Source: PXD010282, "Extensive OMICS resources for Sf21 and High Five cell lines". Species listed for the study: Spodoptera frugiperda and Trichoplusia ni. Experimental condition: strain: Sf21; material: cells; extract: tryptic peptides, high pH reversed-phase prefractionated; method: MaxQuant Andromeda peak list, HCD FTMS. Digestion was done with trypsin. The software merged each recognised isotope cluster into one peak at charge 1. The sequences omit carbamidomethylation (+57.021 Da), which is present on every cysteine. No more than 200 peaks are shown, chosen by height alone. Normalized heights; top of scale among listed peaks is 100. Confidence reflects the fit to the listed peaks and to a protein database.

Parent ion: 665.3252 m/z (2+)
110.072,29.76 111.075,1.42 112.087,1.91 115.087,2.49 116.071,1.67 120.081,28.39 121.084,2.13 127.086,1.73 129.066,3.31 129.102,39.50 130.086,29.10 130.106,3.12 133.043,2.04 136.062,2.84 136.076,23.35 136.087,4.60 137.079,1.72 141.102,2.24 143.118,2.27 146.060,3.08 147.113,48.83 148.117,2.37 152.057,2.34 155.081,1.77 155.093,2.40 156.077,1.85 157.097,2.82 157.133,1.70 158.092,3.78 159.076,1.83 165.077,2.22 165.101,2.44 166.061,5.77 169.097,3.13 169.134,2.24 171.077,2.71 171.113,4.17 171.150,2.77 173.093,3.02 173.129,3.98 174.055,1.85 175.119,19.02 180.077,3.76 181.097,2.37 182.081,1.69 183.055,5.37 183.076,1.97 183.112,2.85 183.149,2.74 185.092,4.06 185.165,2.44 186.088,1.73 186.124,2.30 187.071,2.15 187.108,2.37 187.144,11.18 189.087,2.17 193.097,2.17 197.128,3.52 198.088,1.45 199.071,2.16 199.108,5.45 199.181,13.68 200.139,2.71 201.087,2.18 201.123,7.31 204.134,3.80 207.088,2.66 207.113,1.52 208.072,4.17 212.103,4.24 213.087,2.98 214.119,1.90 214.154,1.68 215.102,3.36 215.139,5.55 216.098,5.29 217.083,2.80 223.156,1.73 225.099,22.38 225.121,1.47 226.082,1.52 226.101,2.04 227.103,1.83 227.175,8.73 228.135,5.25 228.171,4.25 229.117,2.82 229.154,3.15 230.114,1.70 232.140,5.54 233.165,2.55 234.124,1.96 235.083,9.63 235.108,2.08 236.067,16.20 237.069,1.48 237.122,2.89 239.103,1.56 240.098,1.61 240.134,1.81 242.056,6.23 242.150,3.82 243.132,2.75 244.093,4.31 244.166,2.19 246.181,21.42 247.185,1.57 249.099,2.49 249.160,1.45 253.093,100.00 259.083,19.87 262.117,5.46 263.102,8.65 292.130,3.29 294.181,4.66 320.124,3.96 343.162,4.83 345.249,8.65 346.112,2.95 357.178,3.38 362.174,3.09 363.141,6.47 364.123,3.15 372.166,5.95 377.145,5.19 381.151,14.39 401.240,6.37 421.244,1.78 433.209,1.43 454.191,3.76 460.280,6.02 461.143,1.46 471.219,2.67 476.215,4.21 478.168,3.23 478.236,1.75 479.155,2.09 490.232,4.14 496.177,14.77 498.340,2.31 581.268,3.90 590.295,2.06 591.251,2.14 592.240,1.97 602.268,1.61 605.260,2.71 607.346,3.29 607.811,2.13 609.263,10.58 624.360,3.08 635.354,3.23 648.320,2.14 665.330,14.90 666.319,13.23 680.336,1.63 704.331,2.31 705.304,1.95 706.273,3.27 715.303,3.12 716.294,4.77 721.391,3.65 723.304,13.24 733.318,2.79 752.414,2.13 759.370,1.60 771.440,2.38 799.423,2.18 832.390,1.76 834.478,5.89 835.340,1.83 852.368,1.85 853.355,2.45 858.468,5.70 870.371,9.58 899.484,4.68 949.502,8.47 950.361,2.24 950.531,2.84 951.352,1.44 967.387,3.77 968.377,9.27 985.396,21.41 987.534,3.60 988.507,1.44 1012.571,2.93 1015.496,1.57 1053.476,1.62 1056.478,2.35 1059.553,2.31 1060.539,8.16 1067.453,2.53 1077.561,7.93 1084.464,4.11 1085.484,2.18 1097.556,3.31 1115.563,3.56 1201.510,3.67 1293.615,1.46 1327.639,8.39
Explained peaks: 147.113 is y1, 246.181 is y2, 345.249 is y3, 460.280 is y4, 607.346 is y5, 721.391 is y6, 834.478 is y7, 949.502 is y8, 1077.561 is y9, 607.811 is y10++, 253.093 is b2, 381.151 is b3, 496.177 is b4, 609.263 is b5, 723.304 is b6, 870.371 is b7, 985.396 is b8, 1084.464 is b9, 129.102 is y1-H2O, 130.086 is y1-NH3, 228.171 is y2-H2O, 229.154 is y2-NH3, 1059.553 is y9-H2O, 1060.539 is y9-NH3, 235.083 is b2-H2O, 363.141 is b3-H2O, 364.123 is b3-NH3, 478.168 is b4-H2O, 479.155 is b4-NH3, 591.251 is b5-H2O, 592.240 is b5-NH3, 705.304 is b6-H2O, 706.273 is b6-NH3, 852.368 is b7-H2O, 853.355 is b7-NH3, 967.387 is b8-H2O, 968.377 is b8-NH3, 1067.453 is b9-NH3, 225.099 is a2, 581.268 is a5, 1056.478 is a9, 665.330 is prec++, 187.108 is int. DV-CO, 200.139 is int. LN-CO, 201.123 is int. DL-CO, 215.102 is int. DV, 216.098 is int. QD-CO, 228.135 is int. LN, 229.117 is int. DL, 234.124 is int. NF-CO, 235.108 is int. FD-CO, 244.093 is int. QD, 262.117 is int. NF, 263.102 is int. FD, 343.162 is int. DLN, 357.178 is int. QDL, 362.174 is int. FDV, 377.145 is int. NFD, 471.219 is int. QDLN, 476.215 is int. NFDV, 490.232 is int. DLNF, 110.072 is imm(H), 120.081 is imm(F), 111.075 is imm(H) isotope, 121.084 is imm(F) isotope, 130.106 is y1-H2O isotope, 148.117 is y1 isotope, 226.101 is a2 isotope, 247.185 is y2 isotope
Peptide call: DHQDLNFDVVK [high, 99%]
Error: -0.2 ppm
Bond coverage: 10 of 10
Observed mass: 1328.636 Da
Residues whose order the peaks leave open: none